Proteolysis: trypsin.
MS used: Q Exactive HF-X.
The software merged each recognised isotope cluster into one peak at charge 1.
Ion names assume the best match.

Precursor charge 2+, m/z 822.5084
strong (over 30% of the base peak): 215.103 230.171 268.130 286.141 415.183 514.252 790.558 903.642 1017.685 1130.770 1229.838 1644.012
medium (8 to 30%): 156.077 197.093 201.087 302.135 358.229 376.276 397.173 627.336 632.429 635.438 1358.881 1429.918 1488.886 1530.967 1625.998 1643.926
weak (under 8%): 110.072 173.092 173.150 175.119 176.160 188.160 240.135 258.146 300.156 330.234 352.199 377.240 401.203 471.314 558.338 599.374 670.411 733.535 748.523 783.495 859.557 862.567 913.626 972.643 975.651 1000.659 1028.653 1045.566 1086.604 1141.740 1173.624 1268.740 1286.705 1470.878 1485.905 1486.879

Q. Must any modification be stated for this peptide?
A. Yes. Modification entry: acetylation on the N-terminus, a TMT 6/10/11-plex tag on K10 and a TMT 6/10/11-plex tag on K11.

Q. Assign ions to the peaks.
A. y1 376.276, y2 733.535, y3 790.558, y4 903.642, y5 1017.685, y6 1130.770, y7 1229.838, y8 1358.881, y9 1429.918, y10 1530.967, b2 215.103, b3 286.141, b4 415.183, b5 514.252, b6 627.336, b10 1268.740, y5-17 1000.659, b2-18 197.093, b3-18 268.130, b4-18 397.173, a3 258.146, p 1644.012, int. TA 173.092, int. AE 201.087, int. AEV 300.156, int. TAE 302.135, int. TAEV 401.203, tag ion 230.171

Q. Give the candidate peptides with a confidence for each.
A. [Acetyl]-ATAEVLNIGK[TMT6plex]K[TMT6plex] (near certain)

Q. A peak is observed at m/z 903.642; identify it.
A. m/z 903.642 is due to y4, that is, the last 4 residues (IGKK), charge 1+.

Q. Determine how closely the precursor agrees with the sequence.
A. m/z calculated: 822.5085. Resulting error: -0.1 ppm.

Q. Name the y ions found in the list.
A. y1, y2, y3, y4, y5, y6, y7, y8, y9 and y10.